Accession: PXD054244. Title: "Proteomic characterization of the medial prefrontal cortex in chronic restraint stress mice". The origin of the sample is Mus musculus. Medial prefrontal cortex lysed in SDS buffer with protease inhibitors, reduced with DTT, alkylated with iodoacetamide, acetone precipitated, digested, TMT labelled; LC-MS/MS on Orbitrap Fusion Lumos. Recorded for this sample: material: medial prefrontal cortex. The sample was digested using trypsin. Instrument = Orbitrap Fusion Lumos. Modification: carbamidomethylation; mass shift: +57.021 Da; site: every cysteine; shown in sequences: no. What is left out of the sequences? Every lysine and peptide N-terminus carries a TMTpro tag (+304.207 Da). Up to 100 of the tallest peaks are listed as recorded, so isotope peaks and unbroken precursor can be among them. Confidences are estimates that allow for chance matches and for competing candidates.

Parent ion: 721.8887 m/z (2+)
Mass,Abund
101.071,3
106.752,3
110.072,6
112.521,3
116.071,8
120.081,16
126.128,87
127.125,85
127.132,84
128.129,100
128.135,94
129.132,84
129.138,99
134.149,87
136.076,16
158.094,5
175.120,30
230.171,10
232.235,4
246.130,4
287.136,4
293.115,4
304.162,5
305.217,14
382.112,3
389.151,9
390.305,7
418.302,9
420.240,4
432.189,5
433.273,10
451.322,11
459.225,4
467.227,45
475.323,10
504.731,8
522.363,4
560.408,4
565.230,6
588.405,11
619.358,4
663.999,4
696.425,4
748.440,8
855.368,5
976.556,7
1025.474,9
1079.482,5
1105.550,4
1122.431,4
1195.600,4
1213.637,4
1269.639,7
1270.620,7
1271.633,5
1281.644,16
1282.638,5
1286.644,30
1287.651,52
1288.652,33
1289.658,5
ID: LGICLDYER
Probability correct: 99%
Calculated mass: 1441.7560 Da; Precursor error: +4.7 ppm; Bond coverage: 7 of 8; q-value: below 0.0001; Source protein: Tripartite motif-containing protein 46 (Trim46, Q7TNM2); Protein positions: 691-699; Measured neutral mass: 1441.763 Da; Order not shown by the fragments: L5-D6
Annotated peaks:
reporter ion	126.13
reporter ion	127.13
reporter ion	127.13
reporter ion	128.13
reporter ion	128.14
reporter ion	129.13
reporter ion	129.14
reporter ion	134.15
imm(Y)	136.08
y1-NH3	158.09
y1	175.12
y2-NH3	287.14
int. YE	293.12
y2	304.16
whole tag	305.22
int. CLD	389.15
a1	390.31
b1	418.30
y3	467.23
b2	475.32
y8-NH3^2	504.73
a3	560.41
y4-NH3	565.23
b3	588.41
b4	748.44
y6	855.37
b6	976.56
y8	1025.47